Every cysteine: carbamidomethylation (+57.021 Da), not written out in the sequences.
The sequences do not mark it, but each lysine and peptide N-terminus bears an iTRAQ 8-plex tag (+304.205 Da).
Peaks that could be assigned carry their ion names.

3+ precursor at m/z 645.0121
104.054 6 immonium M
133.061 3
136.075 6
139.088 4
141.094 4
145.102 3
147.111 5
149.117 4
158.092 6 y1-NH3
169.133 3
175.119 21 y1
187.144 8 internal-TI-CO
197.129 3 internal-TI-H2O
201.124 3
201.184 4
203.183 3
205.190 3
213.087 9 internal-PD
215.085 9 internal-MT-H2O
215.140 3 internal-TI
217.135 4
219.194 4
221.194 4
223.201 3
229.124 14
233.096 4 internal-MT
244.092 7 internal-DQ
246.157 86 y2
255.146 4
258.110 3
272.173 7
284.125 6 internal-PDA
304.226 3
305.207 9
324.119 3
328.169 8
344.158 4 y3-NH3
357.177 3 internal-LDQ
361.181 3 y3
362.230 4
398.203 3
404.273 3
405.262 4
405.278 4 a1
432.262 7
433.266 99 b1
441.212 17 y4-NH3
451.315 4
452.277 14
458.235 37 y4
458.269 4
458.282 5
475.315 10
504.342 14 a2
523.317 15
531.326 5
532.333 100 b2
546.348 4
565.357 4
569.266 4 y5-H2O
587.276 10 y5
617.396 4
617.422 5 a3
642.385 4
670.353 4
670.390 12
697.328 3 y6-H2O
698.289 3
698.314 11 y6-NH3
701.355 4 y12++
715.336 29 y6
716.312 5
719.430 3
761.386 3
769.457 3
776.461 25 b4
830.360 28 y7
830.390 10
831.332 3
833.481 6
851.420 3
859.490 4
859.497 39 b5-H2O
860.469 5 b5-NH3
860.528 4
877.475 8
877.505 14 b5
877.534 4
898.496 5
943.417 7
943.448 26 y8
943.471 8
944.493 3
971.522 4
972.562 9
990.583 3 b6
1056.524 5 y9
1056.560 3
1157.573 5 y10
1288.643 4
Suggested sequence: QVIMTILDQEPDAR
Match confidence: 99%
Close rivals: -
Mods: only the fixed ones
Theoretical neutral mass: 1932.0293 Da
Intensity explained: 67%
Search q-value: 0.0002
Measured neutral mass: 1932.014 Da

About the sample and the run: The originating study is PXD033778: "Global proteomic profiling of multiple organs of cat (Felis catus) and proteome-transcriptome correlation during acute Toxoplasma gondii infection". Source organism: Felis catus. Experimental condition: time: 7 days post-infection. The peptides come from proteins digested with trypsin. The mass spectrometer was TripleTOF 5600.